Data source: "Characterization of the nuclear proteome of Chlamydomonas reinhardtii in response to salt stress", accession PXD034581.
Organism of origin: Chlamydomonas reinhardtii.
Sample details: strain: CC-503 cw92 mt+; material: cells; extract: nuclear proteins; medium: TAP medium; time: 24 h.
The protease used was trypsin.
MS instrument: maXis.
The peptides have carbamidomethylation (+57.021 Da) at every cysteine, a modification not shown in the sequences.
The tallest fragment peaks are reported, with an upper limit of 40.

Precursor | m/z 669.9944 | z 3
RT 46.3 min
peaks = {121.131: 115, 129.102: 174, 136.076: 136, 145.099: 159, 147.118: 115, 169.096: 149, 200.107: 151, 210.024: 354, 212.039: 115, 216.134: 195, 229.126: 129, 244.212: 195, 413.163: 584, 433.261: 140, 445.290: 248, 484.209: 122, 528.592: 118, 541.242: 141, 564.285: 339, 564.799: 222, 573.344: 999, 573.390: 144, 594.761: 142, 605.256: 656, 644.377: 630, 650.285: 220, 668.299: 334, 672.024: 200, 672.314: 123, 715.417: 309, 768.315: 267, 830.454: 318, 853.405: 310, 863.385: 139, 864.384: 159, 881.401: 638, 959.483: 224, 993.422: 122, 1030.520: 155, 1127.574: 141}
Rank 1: [Gln->pyro-Glu]-QYSKDYIPAEDAAQAARK
Reliability: 0.99
Could also be: none close
Modified residues: cyclisation to pyroglutamate on the N-terminus; Molecular formula: C88H134N24O30; Calculated monoisotopic mass: 2006.9698 Da; Precursor error: -4.2 ppm; Bonds covered: 10 of 17; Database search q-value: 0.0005; Protein: TNase-like domain-containing protein (CHLRE_01g048150v5, A0A2K3E7W0); Location: 168-185; Measured neutral mass: 2006.961 Da; Order not fixed by the main ion series: Q1-D5, A15-K18
Labelled peaks:
- 129.102: y1-H2O
- 136.076: Imm-Y
- 169.096: internal PA
- 216.134: internal SK
- 413.163: internal PAED
- 445.290: y4
- 564.285: y11²⁺
- 573.344: y5
- 605.256: b5
- 644.377: y6
- 715.417: y7
- 768.315: b6
- 830.454: y8
- 853.405: a7
- 863.385: b7-H2O
- 864.384: b7-NH3
- 881.401: b7
- 959.483: y9
- 1030.520: y10
- 1127.574: y11